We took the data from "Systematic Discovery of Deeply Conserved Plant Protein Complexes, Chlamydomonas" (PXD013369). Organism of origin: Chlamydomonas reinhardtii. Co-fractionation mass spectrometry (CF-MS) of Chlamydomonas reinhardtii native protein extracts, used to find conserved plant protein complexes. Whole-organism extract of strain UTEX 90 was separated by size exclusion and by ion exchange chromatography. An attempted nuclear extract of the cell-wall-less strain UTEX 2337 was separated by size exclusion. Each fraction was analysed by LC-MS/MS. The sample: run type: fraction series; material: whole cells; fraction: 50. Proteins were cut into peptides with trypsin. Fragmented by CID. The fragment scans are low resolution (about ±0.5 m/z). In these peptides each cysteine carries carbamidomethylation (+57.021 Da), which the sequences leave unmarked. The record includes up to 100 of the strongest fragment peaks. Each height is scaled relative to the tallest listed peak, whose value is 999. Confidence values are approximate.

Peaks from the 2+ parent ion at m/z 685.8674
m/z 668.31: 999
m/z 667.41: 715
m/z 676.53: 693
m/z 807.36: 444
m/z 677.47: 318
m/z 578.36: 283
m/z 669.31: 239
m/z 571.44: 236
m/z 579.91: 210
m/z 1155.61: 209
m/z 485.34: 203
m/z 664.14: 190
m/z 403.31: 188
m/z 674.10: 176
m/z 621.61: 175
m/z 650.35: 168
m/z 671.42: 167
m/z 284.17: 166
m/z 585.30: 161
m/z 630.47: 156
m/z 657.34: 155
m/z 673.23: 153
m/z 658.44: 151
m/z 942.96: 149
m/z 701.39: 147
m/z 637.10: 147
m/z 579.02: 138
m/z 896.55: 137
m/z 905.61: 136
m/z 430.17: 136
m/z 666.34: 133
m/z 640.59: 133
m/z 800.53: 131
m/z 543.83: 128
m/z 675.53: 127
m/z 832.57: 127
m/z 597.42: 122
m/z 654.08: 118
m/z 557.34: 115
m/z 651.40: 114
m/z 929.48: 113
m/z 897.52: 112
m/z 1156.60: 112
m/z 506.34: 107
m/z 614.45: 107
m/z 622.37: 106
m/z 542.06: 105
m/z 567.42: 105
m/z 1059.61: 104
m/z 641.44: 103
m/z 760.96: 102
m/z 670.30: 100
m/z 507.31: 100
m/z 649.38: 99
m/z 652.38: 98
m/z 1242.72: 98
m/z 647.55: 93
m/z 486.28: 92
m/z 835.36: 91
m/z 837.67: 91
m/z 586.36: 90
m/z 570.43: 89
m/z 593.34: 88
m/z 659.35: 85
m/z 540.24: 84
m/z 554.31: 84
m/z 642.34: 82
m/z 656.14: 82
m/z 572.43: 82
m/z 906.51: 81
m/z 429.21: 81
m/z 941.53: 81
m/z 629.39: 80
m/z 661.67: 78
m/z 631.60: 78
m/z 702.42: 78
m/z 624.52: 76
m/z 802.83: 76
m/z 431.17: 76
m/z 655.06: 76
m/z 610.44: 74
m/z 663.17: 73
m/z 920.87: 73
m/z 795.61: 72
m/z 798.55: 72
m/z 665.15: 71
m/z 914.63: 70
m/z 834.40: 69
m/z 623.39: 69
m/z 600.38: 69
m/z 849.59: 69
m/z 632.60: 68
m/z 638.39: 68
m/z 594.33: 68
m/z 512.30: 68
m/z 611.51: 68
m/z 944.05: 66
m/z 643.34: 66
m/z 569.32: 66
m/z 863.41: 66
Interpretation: KSPEEVAAEALAR
Match confidence: confident
Species: Chlamydomonas reinhardtii
Residues the ladder does not order: P3-E4, A8-E9, A10-R13
Assigned peaks:
430.17  y4
554.31  b5-NH3
571.44  b5
572.43  b5 iso1
578.36  y11(2+)
630.47  y6
631.60  y6 iso1
676.53  p-H2O(2+)
701.39  y7
702.42  y7 iso1
795.61  b8-NH3
800.53  y8
929.48  y9
941.53  b9
1155.61  y11
1156.60  y11 iso1
1242.72  y12